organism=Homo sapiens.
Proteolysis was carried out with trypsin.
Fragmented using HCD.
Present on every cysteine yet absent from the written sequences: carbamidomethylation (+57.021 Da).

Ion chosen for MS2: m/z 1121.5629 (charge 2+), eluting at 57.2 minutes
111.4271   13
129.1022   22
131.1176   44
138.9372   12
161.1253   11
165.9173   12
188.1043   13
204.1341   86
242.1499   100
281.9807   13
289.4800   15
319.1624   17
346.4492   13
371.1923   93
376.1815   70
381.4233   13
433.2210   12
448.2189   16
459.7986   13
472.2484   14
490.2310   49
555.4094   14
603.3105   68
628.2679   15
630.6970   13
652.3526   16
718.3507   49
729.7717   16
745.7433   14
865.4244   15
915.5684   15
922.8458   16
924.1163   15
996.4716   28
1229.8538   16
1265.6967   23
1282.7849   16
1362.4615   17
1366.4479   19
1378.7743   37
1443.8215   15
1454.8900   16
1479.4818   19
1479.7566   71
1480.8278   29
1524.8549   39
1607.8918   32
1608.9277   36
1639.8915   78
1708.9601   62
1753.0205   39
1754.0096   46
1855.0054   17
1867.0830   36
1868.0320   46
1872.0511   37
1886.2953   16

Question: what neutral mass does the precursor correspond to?
Subtract 1.00728 from the m/z and multiply the result by 2: 2241.111 Da.

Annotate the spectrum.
{"129.10": "y1-18", "204.13": "y2", "242.15": "b2", "319.16": "y3", "371.19": "b3", "376.18": "y4", "490.23": "y5", "603.31": "y6", "718.35": "y7", "1479.76": "y13"}

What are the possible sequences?
LQEYTQTILRMFDLNGDGK (firm, 99%)

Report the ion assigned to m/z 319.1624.
For m/z 319.1624, the assignment is y3: the last 3 residues (DGK), charge 1+.

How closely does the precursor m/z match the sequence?
The calculated m/z is 1121.5623, so the error is +0.6 ppm.

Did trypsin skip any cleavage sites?
1, after R10.